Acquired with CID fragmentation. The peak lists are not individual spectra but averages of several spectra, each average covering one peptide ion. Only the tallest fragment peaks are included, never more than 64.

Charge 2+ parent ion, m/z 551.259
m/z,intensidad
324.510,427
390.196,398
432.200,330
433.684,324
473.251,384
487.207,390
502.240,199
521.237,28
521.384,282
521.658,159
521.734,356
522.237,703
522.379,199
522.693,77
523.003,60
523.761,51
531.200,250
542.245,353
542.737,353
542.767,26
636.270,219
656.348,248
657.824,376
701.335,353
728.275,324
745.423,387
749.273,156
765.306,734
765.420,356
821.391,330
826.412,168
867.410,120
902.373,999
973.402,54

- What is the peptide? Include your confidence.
  KAHEDMQSR
P(correct): 99%

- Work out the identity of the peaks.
    390.196 y3
  487.207 y8(2+)
  521.237 y4
  542.245 parent-H2O(2+)
  542.737 parent-NH3(2+)
  636.270 y5
  765.306 y6
  902.373 y7
  973.402 y8

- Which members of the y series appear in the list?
  y3, y4, y5, y6, y7 and y8.

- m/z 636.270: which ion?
  m/z 636.270 = y5; the last 5 residues (DMQSR), charge 1+.